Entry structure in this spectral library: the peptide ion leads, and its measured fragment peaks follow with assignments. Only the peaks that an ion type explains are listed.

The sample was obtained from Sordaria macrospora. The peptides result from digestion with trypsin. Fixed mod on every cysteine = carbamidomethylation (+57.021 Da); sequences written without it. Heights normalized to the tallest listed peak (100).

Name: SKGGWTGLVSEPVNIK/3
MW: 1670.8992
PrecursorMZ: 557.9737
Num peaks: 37
129.102 12 y1-H2O
143.118 3 int. GL-CO
147.113 5 y1
159.092 4 imm W
169.097 3 int. VS-H2O
169.134 3 int. PV-CO
171.113 2 int. GL
187.107 2 int. VS
189.087 8 int. SE-CO
197.129 5 int. PV
199.070 2 int. SE-H2O
216.133 5 b2
217.082 8 int. SE
260.197 4 y2
285.683 7 y5^2+
311.171 25 int. PVN
357.210 6 y3-NH3
374.239 16 y3
402.176 2 int. GGWT
424.255 9 int. PVNI
473.309 4 y4
516.259 4 b5
553.334 2 y5-NH3
570.360 100 y5
656.315 7 b7-H2O
674.323 38 b7
681.394 8 y6-H2O
699.404 9 y6
700.390 4 y13^2+
759.408 8 a8
768.431 3 y7-H2O
769.400 14 b8-H2O
786.433 73 y7
787.411 65 b8
885.501 19 y8
886.478 14 b9
955.495 2 b10-H2O
Certainty: confident

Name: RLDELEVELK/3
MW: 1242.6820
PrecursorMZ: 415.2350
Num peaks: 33
86.094 52 imm L/I
102.055 28 imm E
129.102 13 y1-H2O
130.086 6 y1-NH3
147.113 17 y1
201.123 7 int. LD-CO
215.139 3 int. EL-CO
229.118 10 int. LD
242.189 3 y2-H2O
243.134 4 int. EL
260.197 30 y2
270.193 5 b2
340.148 4 int. LDE-H2O
342.202 2 int. LEV
358.160 8 int. LDE
367.207 2 b3-H2O
368.193 1 b3-NH3
371.228 15 y3-H2O
385.219 45 b3
389.239 10 y3
471.245 1 int. LDEL
486.267 18 a4
488.308 27 y4
496.253 3 b4-H2O
497.237 1 b4-NH3
514.261 100 b4
599.343 25 y5-H2O
609.334 3 b5-H2O
617.350 33 y5
627.345 26 b5
728.391 1 a6
730.428 2 y6
756.386 10 b6
Certainty: confident